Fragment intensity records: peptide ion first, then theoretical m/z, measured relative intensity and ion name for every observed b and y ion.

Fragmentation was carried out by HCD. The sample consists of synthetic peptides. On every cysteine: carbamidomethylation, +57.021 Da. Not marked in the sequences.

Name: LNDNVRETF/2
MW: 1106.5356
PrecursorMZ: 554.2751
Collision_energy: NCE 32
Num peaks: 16
166.086 30 y(1)
228.134 25 b(2)
267.134 9 y(2)
343.161 8 b(3)
421.212 2 b(7) 2+
440.712 2 y(7) 2+
457.204 2 b(4)
552.278 37 y(4)
556.273 2 b(5)
651.346 23 y(5)
712.374 4 b(6)
765.389 43 y(6)
841.416 6 b(7)
880.416 100 y(7)
942.464 6 b(8)
994.459 73 y(8)

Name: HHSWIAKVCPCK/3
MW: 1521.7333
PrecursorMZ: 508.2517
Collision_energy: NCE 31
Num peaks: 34
138.066 6 b(2) 2+
147.113 34 y(1)
274.622 24 b(4) 2+
275.125 100 b(2)
282.617 2 y(4) 2+
307.143 19 y(2)
331.164 5 b(5) 2+
332.151 5 y(5) 2+
362.157 11 b(3)
366.682 5 b(6) 2+
396.199 21 y(6) 2+
404.196 97 y(3)
430.730 4 b(7) 2+
431.717 18 y(7) 2+
480.264 14 b(8) 2+
488.259 13 y(8) 2+
548.236 51 b(4)
560.279 14 b(9) 2+
564.227 63 y(4)
581.299 8 y(9) 2+
608.806 5 b(10) 2+
624.815 45 y(10) 2+
661.320 38 b(5)
663.295 67 y(5)
688.821 5 b(11) 2+
693.344 48 y(11) 2+
732.358 36 b(6)
791.390 37 y(6)
860.453 8 b(7)
862.427 57 y(7)
959.521 2 b(8)
975.511 13 y(8)
1161.591 6 y(9)
1248.623 4 y(10)

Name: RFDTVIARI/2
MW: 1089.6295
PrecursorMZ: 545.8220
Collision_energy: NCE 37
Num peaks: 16
132.102 28 y(1)
288.203 10 y(2)
304.177 6 b(2)
359.240 13 y(3)
419.204 100 b(3)
467.771 8 y(8) 2+
472.324 7 y(4)
480.275 41 b(8) 2+
520.251 30 b(4)
571.393 11 y(5)
619.320 85 b(5)
672.440 77 y(6)
732.404 67 b(6)
787.467 32 y(7)
803.441 48 b(7)
934.536 41 y(8)

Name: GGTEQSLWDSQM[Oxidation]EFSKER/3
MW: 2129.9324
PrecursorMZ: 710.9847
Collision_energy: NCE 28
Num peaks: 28
115.050 1 b(2)
175.119 17 y(1)
216.098 25 b(3)
304.162 8 y(2)
345.140 11 b(4)
398.203 3 y(6) 2+
432.257 5 y(3)
471.721 4 y(7) 2+
473.199 5 b(5)
519.289 17 y(4)
535.750 4 y(8) 2+
560.231 3 b(6)
579.266 34 y(9) 2+
636.780 50 y(10) 2+
666.357 16 y(5)
673.315 4 b(7)
729.820 99 y(11) 2+
786.362 42 y(12) 2+
795.400 14 y(6)
829.878 100 y(13) 2+
893.907 42 y(14) 2+
942.435 12 y(7)
958.428 21 y(15) 2+
1037.463 3 y(17) 2+
1070.494 5 y(8)
1157.526 16 y(9)
1272.552 14 y(10)
1458.632 8 y(11)

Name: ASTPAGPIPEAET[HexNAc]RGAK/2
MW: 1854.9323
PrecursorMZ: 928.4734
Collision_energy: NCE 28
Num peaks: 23
147.113 2 y(1)
260.124 1 b(3)
428.214 2 b(5)
485.235 5 b(6)
581.291 6 y(9) 2+
686.359 6 y(11) 2+
695.372 15 b(8)
714.870 15 y(12) 2+
735.400 6 y(5)
750.389 3 y(13) 2+
798.915 100 y(14) 2+
849.439 13 y(15) 2+
864.442 1 y(6)
892.955 2 y(16) 2+
921.468 2 b(10)
935.479 8 y(7)
1064.522 2 y(8)
1161.575 71 y(9)
1274.659 3 y(10)
1371.711 21 y(11)
1428.733 15 y(12)
1499.770 5 y(13)
1596.823 7 y(14)

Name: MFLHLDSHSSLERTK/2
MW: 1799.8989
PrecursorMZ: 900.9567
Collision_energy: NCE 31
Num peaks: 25
279.116 30 b(2)
392.200 5 b(3)
404.262 15 y(3)
479.259 5 y(8) 2+
529.259 50 b(4)
533.304 5 y(4)
636.831 10 y(11) 2+
642.343 25 b(5)
646.388 5 y(5)
705.360 100 y(12) 2+
733.420 15 y(6)
757.370 35 b(6)
761.902 55 y(13) 2+
777.380 10 b(13) 2+
820.452 25 y(7)
827.904 10 b(14) 2+
835.436 20 y(14) 2+
844.402 10 b(7)
957.511 25 y(8)
981.461 5 b(8)
1044.543 65 y(9)
1159.570 80 y(10)
1272.654 65 y(11)
1397.652 5 b(12)
1409.713 30 y(12)